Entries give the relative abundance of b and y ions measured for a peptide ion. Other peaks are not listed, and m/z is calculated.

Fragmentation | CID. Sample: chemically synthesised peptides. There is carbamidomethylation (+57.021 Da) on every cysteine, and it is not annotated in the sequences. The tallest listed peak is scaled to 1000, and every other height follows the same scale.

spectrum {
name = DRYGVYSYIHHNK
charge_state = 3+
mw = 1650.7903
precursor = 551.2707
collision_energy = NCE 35
m/z,relative abundance,ion
199.611,24,y3(2+)
246.614,24,b4(2+)
261.156,476,y2
268.140,119,y4(2+)
272.135,48,b2
324.682,71,y5(2+)
398.215,286,y3
406.214,95,y6(2+)
421.196,95,b7(2+)
449.730,191,y7(2+)
492.220,48,b4
502.727,143,b8(2+)
531.262,167,y8(2+)
535.274,571,y4
591.289,238,b5
609.307,48,y10(2+)
627.799,143,b10(2+)
648.358,214,y5
690.838,48,y11(2+)
696.328,976,b11(2+)
753.350,500,b12(2+)
754.352,476,b6
811.421,119,y6
841.384,1000,b7
898.453,71,y7
1004.447,238,b8
1117.531,95,b9
1254.590,48,b10
}

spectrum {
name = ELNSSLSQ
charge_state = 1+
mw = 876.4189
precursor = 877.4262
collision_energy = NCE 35
m/z,relative abundance,ion
347.193,67,y3
357.177,27,b3
434.225,67,y4
444.209,67,b4
521.257,120,y5
531.241,213,b5
635.299,200,y6
644.325,1000,b6
731.357,907,b7
748.384,67,y7
}

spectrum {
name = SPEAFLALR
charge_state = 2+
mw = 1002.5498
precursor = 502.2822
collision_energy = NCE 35
m/z,relative abundance,ion
175.119,130,y1
185.092,260,b2
288.203,330,y2
310.200,40,y5(2+)
314.135,380,b3
359.240,740,y3
385.172,410,b4
410.240,30,y7(2+)
458.766,1000,y8(2+)
472.324,780,y4
}

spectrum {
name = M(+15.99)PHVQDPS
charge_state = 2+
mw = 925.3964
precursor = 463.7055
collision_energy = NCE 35
m/z,relative abundance,ion
203.103,467,y2
245.095,44,b2
318.130,244,y3
362.658,22,b6(2+)
382.154,22,b3
411.184,289,b7(2+)
446.188,622,y4
545.257,44,y5
609.281,311,b5
682.315,44,y6
724.308,1000,b6
}

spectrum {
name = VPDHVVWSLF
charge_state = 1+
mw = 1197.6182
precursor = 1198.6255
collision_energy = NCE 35
m/z,relative abundance,ion
449.214,80,b4
548.283,260,b5
647.351,270,b6
833.430,380,b7
887.477,150,y7
920.462,240,b8
1002.504,40,y8
1033.547,1000,b9
1099.557,30,y9
}

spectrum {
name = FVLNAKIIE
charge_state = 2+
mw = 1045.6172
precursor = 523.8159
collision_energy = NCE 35
m/z,relative abundance,ion
148.060,10,y1
247.144,300,b2
261.145,80,y2
360.228,60,b3
374.229,10,y3
393.747,20,b7(2+)
400.747,70,y7(2+)
450.282,150,y8(2+)
474.271,60,b4
502.324,120,y4
545.308,40,b5
573.361,80,y5
673.403,30,b6
687.404,280,y6
786.487,250,b7
800.488,1000,y7
899.556,420,y8
}

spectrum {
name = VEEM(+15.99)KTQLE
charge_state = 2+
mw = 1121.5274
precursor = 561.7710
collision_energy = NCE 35
m/z,relative abundance,ion
229.118,337,b2
261.145,300,y2
317.149,12,b5(2+)
358.161,112,b3
389.203,62,y3
431.702,150,b7(2+)
447.715,550,y7(2+)
488.244,612,b8(2+)
490.251,112,y4
505.196,200,b4
512.237,375,y8(2+)
618.346,238,y5
633.291,100,b5
734.339,200,b6
765.381,288,y6
862.398,538,b7
894.424,1000,y7
975.482,300,b8
1023.466,38,y8
}

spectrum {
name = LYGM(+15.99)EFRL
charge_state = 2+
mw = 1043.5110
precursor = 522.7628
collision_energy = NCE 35
m/z,relative abundance,ion
277.155,200,b2
288.203,80,y2
334.176,40,b3
384.689,30,y6(2+)
435.271,90,y3
457.215,230,b7(2+)
466.221,240,y7(2+)
481.212,50,b4
564.314,100,y4
610.254,30,b5
711.349,50,y5
757.323,30,b6
768.371,1000,y6
931.434,80,y7
}

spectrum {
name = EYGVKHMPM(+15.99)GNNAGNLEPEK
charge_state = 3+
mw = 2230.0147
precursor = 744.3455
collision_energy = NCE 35
m/z,relative abundance,ion
276.155,34,y2
293.113,22,b2
350.135,11,b3
373.208,517,y3
449.203,34,b4
486.243,22,y9(2+)
502.251,90,y4
545.246,22,b9(2+)
571.775,22,y11(2+)
573.757,22,b10(2+)
577.298,11,b5
615.335,67,y5
630.779,45,b11(2+)
645.293,22,y12(2+)
693.820,1000,y13(2+)
714.357,247,b6
723.319,584,b13(2+)
729.378,112,y6
759.340,124,y14(2+)
786.399,393,y7
808.851,34,b15(2+)
827.869,360,y15(2+)
845.397,225,b7
857.436,259,y8
865.393,79,b16(2+)
891.917,236,y16(2+)
929.914,393,b17(2+)
941.451,45,y17(2+)
942.450,22,b8
969.962,247,y18(2+)
971.479,247,y9
978.441,22,b18(2+)
1042.962,112,b19(2+)
1085.522,34,y10
1142.544,90,y11
1146.507,11,b10
1289.579,11,y12
1386.632,22,y13
}

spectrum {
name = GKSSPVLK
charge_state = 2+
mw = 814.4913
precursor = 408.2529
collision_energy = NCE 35
m/z,relative abundance,ion
147.113,62,y1
186.124,292,b2
260.197,42,y2
273.156,21,b3
379.742,604,y7(2+)
456.318,62,y4
543.350,146,y5
556.309,42,b6
630.382,1000,y6
669.393,125,b7
}